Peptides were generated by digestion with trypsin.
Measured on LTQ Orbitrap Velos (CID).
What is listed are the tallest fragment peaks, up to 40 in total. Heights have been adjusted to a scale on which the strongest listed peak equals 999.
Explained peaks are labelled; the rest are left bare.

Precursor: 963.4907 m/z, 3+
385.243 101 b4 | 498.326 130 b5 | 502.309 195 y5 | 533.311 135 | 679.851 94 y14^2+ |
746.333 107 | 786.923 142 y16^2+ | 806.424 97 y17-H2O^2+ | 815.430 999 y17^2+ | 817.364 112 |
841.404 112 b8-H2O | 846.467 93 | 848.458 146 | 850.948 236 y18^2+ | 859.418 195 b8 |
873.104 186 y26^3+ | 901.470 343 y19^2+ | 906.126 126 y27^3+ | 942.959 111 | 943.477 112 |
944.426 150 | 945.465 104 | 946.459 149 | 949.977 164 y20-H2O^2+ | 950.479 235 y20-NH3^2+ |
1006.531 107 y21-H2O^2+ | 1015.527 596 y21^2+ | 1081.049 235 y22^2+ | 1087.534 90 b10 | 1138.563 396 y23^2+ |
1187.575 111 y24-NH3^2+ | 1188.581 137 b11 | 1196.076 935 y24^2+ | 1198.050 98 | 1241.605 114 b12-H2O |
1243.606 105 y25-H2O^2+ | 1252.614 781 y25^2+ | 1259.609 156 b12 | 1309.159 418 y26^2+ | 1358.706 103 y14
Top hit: TAVILDDMIDTAGTITQGAQ[Deamidated]AAIDAGAKR, low, 45% or TAVILDDMIDTAGTITQ[Deamidated]GAQAAIDAGAKR, low, 40%